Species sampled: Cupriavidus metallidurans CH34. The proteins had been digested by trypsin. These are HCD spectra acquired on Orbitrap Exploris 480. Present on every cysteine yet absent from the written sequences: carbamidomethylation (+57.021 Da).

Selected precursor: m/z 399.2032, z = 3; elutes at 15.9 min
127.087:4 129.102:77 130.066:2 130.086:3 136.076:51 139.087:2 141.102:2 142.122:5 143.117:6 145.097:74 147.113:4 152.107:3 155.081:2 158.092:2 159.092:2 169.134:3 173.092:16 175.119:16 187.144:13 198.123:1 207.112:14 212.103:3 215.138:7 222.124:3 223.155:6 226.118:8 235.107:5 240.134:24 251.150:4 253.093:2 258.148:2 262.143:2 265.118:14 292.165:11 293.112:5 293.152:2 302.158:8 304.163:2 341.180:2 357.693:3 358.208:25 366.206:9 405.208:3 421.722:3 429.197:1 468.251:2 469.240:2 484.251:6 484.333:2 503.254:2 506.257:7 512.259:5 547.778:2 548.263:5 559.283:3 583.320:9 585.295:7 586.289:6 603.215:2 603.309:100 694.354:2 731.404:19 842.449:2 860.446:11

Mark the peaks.
mz,ion
175.119,y_1 +R
304.163,y_2 +E
405.208,y_3 +T
506.257,y_4 +T
603.309,y_5 +P
302.158,y_5²⁺
731.404,y_6 +K
366.206,y_6²⁺
860.446,y_7 +E
512.259,y_8²⁺ +Y
547.778,y_9²⁺ +A
173.092,b_2 +TA
158.092,y_1-NH3
585.295,y_5-H2O
293.152,y_5-H2O²⁺
357.693,y_6-NH3²⁺
421.722,y_7-H2O²⁺
503.254,y_8-H2O²⁺
155.081,b_2-H2O
145.097,a_2
207.112,int AY-CO
235.107,int AY
265.118,int YE-CO
293.112,int YE
429.197,int PTTE
136.076,Imm-Y

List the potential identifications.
{"TAYEKPTTER": 0.99}

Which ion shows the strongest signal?
mz=603.309; ion=y_5; description=the last 5 residues (PTTER), charge 1+

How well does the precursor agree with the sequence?
That is an error of -0.2 ppm, since the calculated m/z is 399.2033.